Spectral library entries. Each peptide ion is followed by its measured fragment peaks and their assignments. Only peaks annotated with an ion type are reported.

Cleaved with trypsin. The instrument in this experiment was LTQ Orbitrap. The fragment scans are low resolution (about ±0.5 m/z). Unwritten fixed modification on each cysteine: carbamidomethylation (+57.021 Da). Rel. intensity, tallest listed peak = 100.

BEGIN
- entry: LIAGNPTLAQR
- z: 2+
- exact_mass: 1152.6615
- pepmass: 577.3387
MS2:
199.21 | 9% <a2>,
227.30 | 10% <b2>,
303.17 | 11% <y2>,
356.38 | 10% <y3-H2O>,
374.30 | 18% <y3>,
464.54 | 50% <y9(2+)>,
469.41 | 25% <b5 or y4-H2O>,
685.56 | 100% <y6>,
686.55 | 26% <y6 isotope>,
780.61 | 6% <b8>,
799.47 | 12% <y7>,
856.60 | 16% <y8>,
857.61 | 9% <y8 isotope>,
927.64 | 66% <y9>,
928.76 | 33% <y9 isotope>,
979.66 | 7% <b10>
END
Confidence in the match: 99%

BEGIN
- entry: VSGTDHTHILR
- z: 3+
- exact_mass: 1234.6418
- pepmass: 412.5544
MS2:
159.03 | 4% <a2>,
187.00 | 5% <b2>,
327.17 | 2% <b4-H2O>,
388.90 | 7% <y6(2+)>,
406.75 | 68% <prec-H2O(3+)>,
496.96 | 3% <y8(2+)>,
516.28 | 9% <y9-H2O(2+)>,
525.56 | 100% <y9(2+)>,
559.82 | 9% <y10-H2O(2+)>,
569.07 | 68% <y10(2+)>
END
Confidence in the match: 99%